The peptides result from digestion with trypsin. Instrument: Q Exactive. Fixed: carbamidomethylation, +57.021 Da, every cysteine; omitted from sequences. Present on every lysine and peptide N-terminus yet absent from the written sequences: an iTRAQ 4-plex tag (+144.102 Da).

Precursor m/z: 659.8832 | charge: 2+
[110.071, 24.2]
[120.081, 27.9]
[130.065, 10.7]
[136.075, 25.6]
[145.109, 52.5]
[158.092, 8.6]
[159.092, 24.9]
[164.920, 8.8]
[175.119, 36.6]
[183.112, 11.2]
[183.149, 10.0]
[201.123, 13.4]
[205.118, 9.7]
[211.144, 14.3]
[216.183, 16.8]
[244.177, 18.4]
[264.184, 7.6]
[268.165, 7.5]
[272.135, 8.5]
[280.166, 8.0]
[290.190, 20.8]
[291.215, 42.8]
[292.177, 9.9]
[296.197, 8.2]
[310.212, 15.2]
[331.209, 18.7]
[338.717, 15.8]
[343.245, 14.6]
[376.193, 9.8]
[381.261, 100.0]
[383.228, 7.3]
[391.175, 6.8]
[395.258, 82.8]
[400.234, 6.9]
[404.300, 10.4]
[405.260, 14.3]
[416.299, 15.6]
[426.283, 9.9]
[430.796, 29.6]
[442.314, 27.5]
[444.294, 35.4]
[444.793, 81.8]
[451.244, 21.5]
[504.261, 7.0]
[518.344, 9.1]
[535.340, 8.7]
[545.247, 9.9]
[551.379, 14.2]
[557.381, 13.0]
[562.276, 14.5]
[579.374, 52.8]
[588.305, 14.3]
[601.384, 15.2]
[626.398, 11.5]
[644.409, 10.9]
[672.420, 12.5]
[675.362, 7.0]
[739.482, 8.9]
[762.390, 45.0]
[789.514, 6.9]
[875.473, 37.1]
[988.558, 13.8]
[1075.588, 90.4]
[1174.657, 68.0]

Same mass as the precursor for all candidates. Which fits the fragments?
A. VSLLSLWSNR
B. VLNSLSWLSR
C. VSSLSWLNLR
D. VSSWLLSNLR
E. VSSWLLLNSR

A
Tally of matched b and y ions: 13 for A, 3 for B, 5 for C, 5 for D and 6 for E.

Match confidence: secure
Annotated peaks: cleaved tag (145.109); y1-NH3 (158.092); immonium W (159.092); y1 (175.119); a1 (216.183); b1 (244.177); y2-NH3 (272.135); b2 (331.209); y3 (376.193); a3 (416.299); b3-H2O (426.283); b3 (444.294); y4-NH3 (545.247); b4 (557.381); y4 (562.276); b5-H2O (626.398); b5 (644.409); y5 (675.362); b6-H2O (739.482); y6 (762.390); y7 (875.473); y8 (988.558); y9 (1075.588)